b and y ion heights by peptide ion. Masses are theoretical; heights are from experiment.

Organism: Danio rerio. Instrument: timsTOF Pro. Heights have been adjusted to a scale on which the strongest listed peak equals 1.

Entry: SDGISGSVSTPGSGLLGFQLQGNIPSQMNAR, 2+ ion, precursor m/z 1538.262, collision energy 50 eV
260.088; 0.125 <b3> / 360.199; 0.119 <y3>
491.239; 0.250 <y4> / 517.225; 0.115 <b6>
604.257; 0.070 <b7> / 619.298; 0.087 <y5>
703.326; 0.128 <b8> / 706.330; 0.189 <y6>
790.358; 0.292 <b9> / 803.383; 1.000 <y7>
891.405; 0.285 <b10> / 916.467; 0.276 <y8>
1030.510; 0.212 <y9> / 1045.480; 0.099 <b12>
1087.531; 0.263 <y10> / 1132.512; 0.090 <b13>
1215.590; 0.115 <y11> / 1302.617; 0.138 <b15>
1328.674; 0.080 <y12> / 1415.701; 0.128 <b16>
1456.733; 0.061 <y13> / 1619.791; 0.029 <b18>

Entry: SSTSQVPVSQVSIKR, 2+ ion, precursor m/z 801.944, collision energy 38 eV
276.119; 0.375 <b3> / 303.214; 0.688 <y2>
363.151; 0.348 <b4> / 416.298; 0.375 <y3>
491.210; 0.866 <b5> / 503.330; 0.295 <y4>
590.278; 1.000 <b6> / 602.398; 0.447 <y5>
687.331; 0.205 <b7> / 730.457; 0.268 <y6>
786.399; 0.339 <b8> / 817.489; 0.080 <y7>
873.431; 0.223 <b9> / 916.557; 0.339 <y8>
1013.610; 0.536 <y9> / 1112.679; 0.080 <y10>
1240.737; 0.339 <y11>

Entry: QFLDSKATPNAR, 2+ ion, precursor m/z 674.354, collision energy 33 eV
457.252; 1.000 <y4> / 504.245; 0.532 <b4>
558.299; 0.871 <y5> / 629.337; 0.791 <y6>
719.372; 0.161 <b6> / 757.432; 0.791 <y7>
844.464; 0.177 <y8> / 959.490; 0.548 <y9>
1072.575; 0.145 <y10>

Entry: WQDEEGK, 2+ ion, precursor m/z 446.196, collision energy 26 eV
315.145; 0.375 <b2> / 333.177; 0.205 <y3>
430.172; 0.223 <b3> / 462.219; 0.438 <y4>
559.215; 0.438 <b4> / 577.246; 1.000 <y5>
688.257; 0.875 <b5> / 705.305; 0.571 <y6>

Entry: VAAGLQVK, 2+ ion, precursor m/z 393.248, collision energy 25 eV
242.150; 0.305 <b3> / 246.181; 0.483 <y2>
299.171; 1.000 <b4> / 374.240; 0.364 <y3>
487.324; 0.338 <y4> / 540.314; 0.060 <b6>
544.345; 0.437 <y5> / 615.382; 0.331 <y6>
686.420; 0.517 <y7>

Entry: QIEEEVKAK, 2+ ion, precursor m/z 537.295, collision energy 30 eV
218.150; 0.385 <y2> / 242.150; 0.808 <b2>
346.245; 1.000 <y3> / 371.193; 0.558 <b3>
445.313; 0.673 <y4> / 500.235; 0.500 <b4>
574.356; 0.404 <y5> / 703.398; 0.442 <y6>
728.346; 0.192 <b6> / 832.441; 0.442 <y7>
856.441; 0.865 <b7> / 927.478; 0.865 <b8>
945.525; 0.519 <y8>

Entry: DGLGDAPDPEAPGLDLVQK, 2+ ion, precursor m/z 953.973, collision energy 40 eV
343.161; 0.575 <b4> / 458.188; 0.192 <b5>
487.324; 0.532 <y4> / 529.225; 1.000 <b6>
741.305; 0.745 <b8> / 869.509; 0.745 <y8>
967.400; 0.745 <b10> / 1038.438; 0.213 <b11>
1166.642; 0.192 <y11>

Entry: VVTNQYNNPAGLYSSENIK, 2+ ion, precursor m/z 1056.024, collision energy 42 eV
260.197; 1.000 <y2> / 374.240; 0.581 <y3>
414.235; 0.446 <b4> / 503.282; 0.459 <y4>
542.293; 0.541 <b5> / 590.314; 0.554 <y5>
677.346; 0.946 <y6> / 705.357; 0.311 <b6>
819.400; 0.324 <b7> / 840.410; 0.122 <y7>
933.442; 0.689 <b8> / 953.494; 0.149 <y8>
1010.515; 0.365 <y9> / 1101.532; 0.406 <b10>
1158.554; 0.270 <b11> / 1178.605; 0.324 <y11>
1271.638; 0.122 <b12> / 1292.648; 0.959 <y12>
1569.754; 0.446 <y14>

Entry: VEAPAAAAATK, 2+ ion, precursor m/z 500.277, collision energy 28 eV
300.155; 0.125 <b3> / 319.198; 0.432 <y3>
390.235; 0.545 <y4> / 461.272; 0.977 <y5>
532.309; 0.852 <y6> / 603.346; 1.000 <y7>
700.399; 0.125 <y8> / 771.436; 0.341 <y9>
900.479; 0.136 <y10>

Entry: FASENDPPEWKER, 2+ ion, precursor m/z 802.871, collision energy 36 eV
219.113; 0.218 <b2> / 304.162; 0.323 <y2>
306.145; 0.444 <b3> / 432.257; 0.752 <y3>
435.187; 0.428 <b4> / 549.230; 0.165 <b5>
618.336; 0.226 <y4> / 664.257; 1.000 <b6>
747.378; 0.158 <y5> / 761.310; 0.211 <b7>
844.431; 0.361 <y6> / 941.484; 0.767 <y7>
987.405; 0.263 <b9> / 1056.511; 0.090 <y8>
1170.554; 0.090 <y9> / 1386.628; 0.353 <y11>

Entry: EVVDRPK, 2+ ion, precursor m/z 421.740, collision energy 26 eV
229.118; 0.091 <b2> / 244.166; 0.283 <y2>
400.267; 0.287 <y3> / 515.294; 0.990 <y4>
599.315; 0.189 <b5> / 614.362; 1.000 <y5>
696.367; 0.035 <b6> / 713.430; 0.178 <y6>

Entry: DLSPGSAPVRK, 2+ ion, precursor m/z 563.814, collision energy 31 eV
229.118; 0.022 <b2> / 303.214; 0.008 <y2>
316.150; 0.072 <b3> / 402.282; 0.026 <y3>
413.203; 0.011 <b4> / 470.225; 0.011 <b5>
499.335; 0.288 <y4> / 557.257; 0.012 <b6>
570.372; 0.122 <y5> / 628.294; 0.009 <b7>
657.404; 0.177 <y6> / 714.426; 0.477 <y7>
811.478; 1.000 <y8> / 824.415; 0.002 <b9>
898.510; 0.204 <y9> / 980.516; 0.014 <b10>
1011.595; 0.002 <y10>